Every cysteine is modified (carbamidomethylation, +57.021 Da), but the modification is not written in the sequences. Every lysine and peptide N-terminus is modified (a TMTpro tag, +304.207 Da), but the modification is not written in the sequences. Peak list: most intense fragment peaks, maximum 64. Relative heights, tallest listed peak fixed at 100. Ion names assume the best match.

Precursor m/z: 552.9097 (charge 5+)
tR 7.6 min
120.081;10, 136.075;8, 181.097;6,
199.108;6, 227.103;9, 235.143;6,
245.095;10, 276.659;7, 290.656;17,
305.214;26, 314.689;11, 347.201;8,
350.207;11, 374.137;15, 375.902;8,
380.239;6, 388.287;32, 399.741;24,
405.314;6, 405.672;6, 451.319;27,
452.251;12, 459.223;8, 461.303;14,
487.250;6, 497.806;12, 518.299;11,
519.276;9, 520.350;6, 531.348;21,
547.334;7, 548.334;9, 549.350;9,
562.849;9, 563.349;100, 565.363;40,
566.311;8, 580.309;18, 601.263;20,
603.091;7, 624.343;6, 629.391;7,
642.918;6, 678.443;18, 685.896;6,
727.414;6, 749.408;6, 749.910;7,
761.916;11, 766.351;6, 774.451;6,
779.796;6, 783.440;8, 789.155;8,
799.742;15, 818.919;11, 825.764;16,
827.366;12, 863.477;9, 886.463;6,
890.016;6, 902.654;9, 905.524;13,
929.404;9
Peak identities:
451.319 y1 +K
565.363 y2 +N
678.443 y3 +L
518.299 y6^2+ +PEM
452.251 b1 +M(ox)
580.309 b2 +Q
563.349 b4^2+ +LK
749.910 b7^2+ +PM(ox)E
863.477 b9^2+ +IN
548.334 y2-NH3
566.311 y7-H2O^2+
629.391 b3-CH4SO
374.137 internal-PM(ox)E
601.263 internal-PM(ox)EIN
305.214 whole tag
Call: M(ox)QLKPM(ox)EINPEMLNK - 0.98
PTMs: oxidation on M1 and oxidation on M6; Molecular formula: C102[13C]21H209N23[15N]6O34S3; Cleavages seen: 8 of 14; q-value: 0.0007; Protein match: Ubiquitin carboxyl-terminal hydrolase isozyme L1 (UCHL1, P09936); Taxon: Homo sapiens; Measured neutral mass: 2759.512 Da; Residues the ladder does not order: L3-K4, P5-E7, I8-N9, P10-M12

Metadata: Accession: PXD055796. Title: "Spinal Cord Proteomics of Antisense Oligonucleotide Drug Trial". Sample: Homo sapiens. Conditions of this sample: run type: fraction series; material: spinal cord tissue; extract: high-pH reversed-phase peptide fraction; fraction: 06. Peptides were produced with trypsin as the protease. The peptide ions were fragmented by HCD; the mass spectrometer was Orbitrap Astral.